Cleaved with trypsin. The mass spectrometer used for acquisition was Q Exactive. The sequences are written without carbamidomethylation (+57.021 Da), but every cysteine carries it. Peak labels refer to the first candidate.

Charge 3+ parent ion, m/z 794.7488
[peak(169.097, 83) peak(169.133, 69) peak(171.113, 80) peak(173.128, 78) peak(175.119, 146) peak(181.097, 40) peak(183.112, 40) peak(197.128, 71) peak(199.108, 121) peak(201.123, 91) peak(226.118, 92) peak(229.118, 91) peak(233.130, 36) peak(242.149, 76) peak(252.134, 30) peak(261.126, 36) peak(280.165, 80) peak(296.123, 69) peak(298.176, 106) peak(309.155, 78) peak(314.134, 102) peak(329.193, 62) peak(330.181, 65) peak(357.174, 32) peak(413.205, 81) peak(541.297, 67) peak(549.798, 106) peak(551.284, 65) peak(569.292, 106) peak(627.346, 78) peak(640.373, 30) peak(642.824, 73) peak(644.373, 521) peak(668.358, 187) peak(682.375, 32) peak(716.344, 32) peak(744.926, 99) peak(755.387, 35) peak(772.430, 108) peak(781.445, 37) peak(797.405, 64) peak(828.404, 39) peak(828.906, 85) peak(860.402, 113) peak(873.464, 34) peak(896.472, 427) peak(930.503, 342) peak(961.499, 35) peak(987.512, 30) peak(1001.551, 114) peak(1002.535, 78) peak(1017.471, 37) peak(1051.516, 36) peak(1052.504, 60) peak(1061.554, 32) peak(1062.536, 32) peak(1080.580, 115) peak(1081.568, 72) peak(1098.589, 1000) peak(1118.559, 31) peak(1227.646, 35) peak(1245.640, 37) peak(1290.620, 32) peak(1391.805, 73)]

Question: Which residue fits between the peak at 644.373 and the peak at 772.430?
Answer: The two peaks differ by 128.057; this matches glutamine (Q), residue mass 128.059.

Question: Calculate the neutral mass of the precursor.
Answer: 2381.225 Da, i.e. (m/z − 1.00728) × 3.

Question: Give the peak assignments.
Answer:
175.119 → y1
644.373 → y6
772.430 → y7
930.503 → y9
1098.589 → y11
549.798 → y11²⁺
197.128 → b2
298.176 → b3
569.292 → b6
668.358 → b7
781.445 → b8
896.472 → b9
627.346 → y6-NH3
1080.580 → y11-H2O
1081.568 → y11-NH3
280.165 → b3-H2O
551.284 → b6-H2O
169.133 → a2
541.297 → a6
169.097 → int(PA)
171.113 → int(PT-CO)
173.128 → int(TV-CO)
181.097 → int(PT-H2O)
183.112 → int(TV-H2O)
199.108 → int(PT)
201.123 → int(TV)
226.118 → int(QP)
229.118 → int(ID)
242.149 → int(LQ)
357.174 → int(DLQ)
413.205 → int(PTVD)

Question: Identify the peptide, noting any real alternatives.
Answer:
1. VPTVDGVIDLQM[+15.9949]PAGTQPGTTLR [high]

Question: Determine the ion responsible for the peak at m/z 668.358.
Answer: m/z 668.358 corresponds to b7, i.e. the first 7 residues (VPTVDGV), charge 1+.

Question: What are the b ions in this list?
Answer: b2, b3, b6, b7, b8 and b9.

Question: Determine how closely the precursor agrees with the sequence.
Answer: -0.6 ppm, based on a calculated m/z of 794.7493.